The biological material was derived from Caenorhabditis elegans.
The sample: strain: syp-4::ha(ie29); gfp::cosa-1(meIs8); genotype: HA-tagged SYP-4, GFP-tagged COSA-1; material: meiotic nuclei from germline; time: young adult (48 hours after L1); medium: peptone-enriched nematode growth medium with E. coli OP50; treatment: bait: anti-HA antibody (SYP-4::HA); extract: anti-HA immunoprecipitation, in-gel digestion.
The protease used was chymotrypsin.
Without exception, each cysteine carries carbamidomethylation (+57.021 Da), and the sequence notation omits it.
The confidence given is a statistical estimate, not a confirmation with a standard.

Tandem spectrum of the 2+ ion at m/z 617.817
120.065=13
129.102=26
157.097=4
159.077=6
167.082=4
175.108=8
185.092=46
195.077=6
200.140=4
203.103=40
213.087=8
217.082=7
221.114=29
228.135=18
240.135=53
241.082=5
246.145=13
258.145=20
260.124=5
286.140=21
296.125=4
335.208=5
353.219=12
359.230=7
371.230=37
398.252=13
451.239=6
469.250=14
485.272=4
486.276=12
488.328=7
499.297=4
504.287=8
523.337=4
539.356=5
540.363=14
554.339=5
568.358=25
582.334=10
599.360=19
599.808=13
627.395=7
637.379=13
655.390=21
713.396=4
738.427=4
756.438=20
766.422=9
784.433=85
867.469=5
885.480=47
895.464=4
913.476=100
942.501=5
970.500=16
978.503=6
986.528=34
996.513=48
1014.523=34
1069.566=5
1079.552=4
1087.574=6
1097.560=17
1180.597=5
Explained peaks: 120.07 -> y_1; 203.10 -> y_2-18; 217.08 -> SE internal; 221.11 -> y_2; 240.14 -> GLS-18 internal; 258.15 -> GLS internal; 398.25 -> b_4; 540.36 -> a_6; 568.36 -> b_6; 627.40 -> a_7; 637.38 -> b_7-18; 655.39 -> b_7; 756.44 -> a_8; 766.42 -> b_8-18; 784.43 -> b_8; 885.48 -> a_9; 895.46 -> b_9-18; 913.48 -> b_9; 986.53 -> a_10; 996.51 -> b_10-18; 1014.52 -> b_10; 1097.56 -> b_11-18
Sequence: AGIRGLSEETTT
Confidence: 99%
Mods: none
Chemical formula: C50H87N15O21
Calculated monoisotopic mass: 1233.6201 Da
Matched intensity: 61%
Cleavages seen: 7 of 11
Protein match: Adenosylhomocysteinase (ahcy-1, P27604)
Position in protein: 150-161
Precursor neutral mass: 1233.619 Da
Termini: one end was not made by the enzyme
Order not fixed by the main ion series: A1-R4, G5-L6